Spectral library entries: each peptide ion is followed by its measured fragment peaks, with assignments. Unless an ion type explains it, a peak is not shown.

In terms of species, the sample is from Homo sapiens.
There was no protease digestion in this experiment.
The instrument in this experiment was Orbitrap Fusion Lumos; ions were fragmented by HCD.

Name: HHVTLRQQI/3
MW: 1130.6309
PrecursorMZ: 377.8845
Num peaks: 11
110.071 999 imm. H
112.087 128 imm. R-17
132.102 165 y1
247.130 134 a2
275.125 948 b2
356.183 332 b3-18
372.717 127 b6^2+
374.193 173 b3
527.293 147 y4-17
640.377 147 y5-17
741.431 115 y6-17
Estimated probability: 99%

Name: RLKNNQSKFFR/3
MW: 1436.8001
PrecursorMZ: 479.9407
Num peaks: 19
120.081 86 imm. F
127.086 79 b2-17^2+
175.119 249 y1
270.192 169 b2
305.178 131 b5-17^2+
313.689 84 b5^2+
322.187 91 y2
398.210 79 y6-17^2+
398.289 106 b3
469.256 499 y3
473.938 105 precursor-18^3+
474.266 999 precursor-17^3+
512.330 108 b4
597.351 419 y4
609.347 81 b5-17
626.376 128 b5
684.384 599 y5
795.419 107 y6-17
812.442 98 y6
Estimated probability: 99%

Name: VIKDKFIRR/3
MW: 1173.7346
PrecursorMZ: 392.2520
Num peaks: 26
112.087 19 imm. R-17
120.081 36 imm. F
175.119 212 y1
185.165 330 a2
213.160 29 b2
244.129 37 int. KD
351.724 42 y5-17^2+
359.229 43 y8^3+
360.237 558 y5^2+
409.239 52 y6-17^2+
417.751 221 y6^2+
427.278 28 y3-17
444.303 26 y3
472.793 61 y7-18^2+
473.286 172 y7-17^2+
481.798 999 y7^2+
529.335 21 y8-18^2+
529.829 56 y8-17^2+
538.341 513 y8^2+
545.356 26 int. KFIR
574.346 61 y4-17
591.373 44 y4
702.441 52 y5-17
719.468 41 y5
817.469 92 y6-17
834.498 43 y6
Estimated probability: 99%

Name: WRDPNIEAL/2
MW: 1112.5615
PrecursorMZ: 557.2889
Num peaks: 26
132.102 381 y1
159.092 55 imm. W
201.087 43 int. EA
203.139 397 y2
243.134 55 int. IE
314.171 61 y3-18
326.161 36 b2-17
335.159 82 b5^2+
343.187 47 b2
369.190 98 int. RDP
383.188 79 b6-17^2+
391.701 110 b6^2+
447.709 128 b7-17^2+
456.222 85 b7^2+
458.214 111 b3
483.228 53 b8-17^2+
491.740 34 b8^2+
652.283 50 b5-17
669.311 675 b5
754.400 301 a6
782.395 536 b6
883.442 189 a7
894.411 46 b7-17
911.438 999 b7
954.480 89 a8
982.475 312 b8
Estimated probability: 99%

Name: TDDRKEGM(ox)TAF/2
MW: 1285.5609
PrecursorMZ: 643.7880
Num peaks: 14
166.086 87 y1
217.082 52 b2
237.123 65 y2
478.237 63 y8^2+
503.753 184 y9-64^2+
516.724 83 b9-18^2+
535.751 200 y9^2+
552.243 190 b10-18^2+
561.248 173 b10^2+
611.789 999 precursor-64^2+
616.307 62 b5
634.782 114 precursor-18^2+
745.349 100 b6
949.404 118 b8
Estimated probability: 99%